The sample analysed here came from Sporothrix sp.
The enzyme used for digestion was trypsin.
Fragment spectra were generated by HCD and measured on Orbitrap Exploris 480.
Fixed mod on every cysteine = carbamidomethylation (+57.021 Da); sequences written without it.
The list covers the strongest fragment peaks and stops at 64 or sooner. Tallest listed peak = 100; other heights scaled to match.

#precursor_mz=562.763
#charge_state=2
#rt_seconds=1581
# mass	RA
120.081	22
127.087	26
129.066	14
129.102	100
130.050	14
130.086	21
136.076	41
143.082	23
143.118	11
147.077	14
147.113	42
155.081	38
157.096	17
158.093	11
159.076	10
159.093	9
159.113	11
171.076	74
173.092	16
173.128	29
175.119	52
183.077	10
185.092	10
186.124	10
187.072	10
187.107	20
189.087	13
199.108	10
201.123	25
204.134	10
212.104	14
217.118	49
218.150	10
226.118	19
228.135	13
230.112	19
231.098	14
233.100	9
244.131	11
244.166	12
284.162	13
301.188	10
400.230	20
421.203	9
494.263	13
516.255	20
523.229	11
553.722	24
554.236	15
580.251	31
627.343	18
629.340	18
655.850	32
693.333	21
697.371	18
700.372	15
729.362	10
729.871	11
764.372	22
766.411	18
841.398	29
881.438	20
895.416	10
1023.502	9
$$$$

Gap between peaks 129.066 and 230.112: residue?
A difference of 101.046 is observed; it matches threonine (T), residue mass 101.048.

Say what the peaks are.
175.119 -> y1 +R, 523.229 -> y4 +SM[+15.9949]N, 580.251 -> y5 +G, 693.333 -> y6 +L, 764.372 -> y7 +A, 895.416 -> y8 +M, 129.066 -> b2 +GA, 230.112 -> b3 +T, 158.093 -> y1-NH3, 516.255 -> y5-CH4SO, 629.340 -> y6-CH4SO, 700.372 -> y7-CH4SO, 212.104 -> b3-H2O

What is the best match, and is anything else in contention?
1. GATMALGSM[+15.9949]NR (confidence 99%)

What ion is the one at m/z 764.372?
The m/z 764.372 peak is y7, meaning the last 7 residues (ALGSMNR), charge 1+.

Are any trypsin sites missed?
No site was missed.

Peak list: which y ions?
y1, y4, y5, y6, y7 and y8.